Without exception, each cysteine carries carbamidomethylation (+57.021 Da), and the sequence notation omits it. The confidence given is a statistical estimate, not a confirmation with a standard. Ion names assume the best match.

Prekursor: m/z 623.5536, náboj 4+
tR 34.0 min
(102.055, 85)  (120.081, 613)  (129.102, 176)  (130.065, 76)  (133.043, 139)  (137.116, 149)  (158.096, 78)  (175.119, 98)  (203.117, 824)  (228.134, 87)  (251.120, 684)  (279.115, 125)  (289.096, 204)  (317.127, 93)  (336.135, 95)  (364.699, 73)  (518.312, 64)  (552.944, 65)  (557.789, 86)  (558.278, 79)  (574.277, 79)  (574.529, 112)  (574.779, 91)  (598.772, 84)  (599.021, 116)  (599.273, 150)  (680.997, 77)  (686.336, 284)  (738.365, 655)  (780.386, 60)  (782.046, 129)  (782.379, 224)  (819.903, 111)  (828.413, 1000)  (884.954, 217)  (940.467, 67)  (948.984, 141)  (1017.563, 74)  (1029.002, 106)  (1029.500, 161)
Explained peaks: 175.12: y1 +R, 364.70: y5++, 557.79: y8++ +EKE, 828.41: y13++, 884.95: y14++ +L, 948.98: y15++ +Q, 1029.00: y16++ +C, 686.34: y16+++, 738.37: y18+++ +GV, 782.05: y19+++ +M, 279.12: b2 +FM, 336.14: b3 +G, 574.78: b10++, 819.90: y13-NH3++, 940.47: y15-NH3++, 251.12: a2, 289.10: internal CQ, 317.13: internal GVC, 102.06: immonium E, 120.08: immonium F, 133.04: immonium C(cam), 782.38: y19+++ M+1, 1029.50: y16++ M+1
Leading candidate: FMGVCQLPSKNDEKEYPHRR (99%)
Modifications: only the fixed ones
Theoretical neutral mass: 2490.1896 Da
Precursor error: -1.7 ppm
Explained intensity: 70%
Backbone bonds with an ion: 11 of 19
Protein's organism: Homo sapiens
Residues whose order the peaks leave open: P8-K10, N11-D12, E13-E15, Y16-R19

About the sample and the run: Origin (species): Homo sapiens. Proteins were proteolysed with trypsin. Ions fragmented via HCD.